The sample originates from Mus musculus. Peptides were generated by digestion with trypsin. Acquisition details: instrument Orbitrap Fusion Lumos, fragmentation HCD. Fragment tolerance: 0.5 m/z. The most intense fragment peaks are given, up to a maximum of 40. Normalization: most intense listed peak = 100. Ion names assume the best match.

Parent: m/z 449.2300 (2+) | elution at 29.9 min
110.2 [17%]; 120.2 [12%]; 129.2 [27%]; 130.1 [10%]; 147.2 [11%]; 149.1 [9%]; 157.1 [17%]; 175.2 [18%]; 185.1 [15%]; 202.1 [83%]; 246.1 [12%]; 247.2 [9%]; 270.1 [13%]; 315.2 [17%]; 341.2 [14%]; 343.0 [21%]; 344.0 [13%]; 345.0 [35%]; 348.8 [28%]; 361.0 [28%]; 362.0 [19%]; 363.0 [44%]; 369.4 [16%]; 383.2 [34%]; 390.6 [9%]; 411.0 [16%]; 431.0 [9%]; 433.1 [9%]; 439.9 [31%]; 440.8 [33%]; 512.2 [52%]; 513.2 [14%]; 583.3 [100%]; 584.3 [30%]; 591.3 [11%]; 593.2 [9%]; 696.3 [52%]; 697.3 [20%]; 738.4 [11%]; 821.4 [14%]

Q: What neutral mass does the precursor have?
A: With 1.00728 as the proton mass, (m/z − 1.00728) × 2 = 896.445 Da.

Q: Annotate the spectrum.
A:
175.2: y1 +R
246.1: y2 +A
383.2: y3 +H
512.2: y4 +E
583.3: y5 +A
696.3: y6 +L
348.8: y6++
202.1: b2 +SN
315.2: b3 +L
157.1: y1-H2O
185.1: b2-NH3
439.9: precursor-H2O++
110.2: Imm-H
513.2: y4 M+1
584.3: y5 M+1
697.3: y6 M+1

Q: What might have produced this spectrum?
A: SNLAEHAR
Estimated probability: 0.99

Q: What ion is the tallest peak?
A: The peak at m/z 583.3 is y5: the last 5 residues (AEHAR), charge 1+.

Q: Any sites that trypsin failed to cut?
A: No, none.

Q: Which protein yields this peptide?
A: Zinc finger protein 771 (Znf771, Q8BJ90), residues 244 to 251.

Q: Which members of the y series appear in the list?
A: y1, y2, y3, y4, y5 and y6.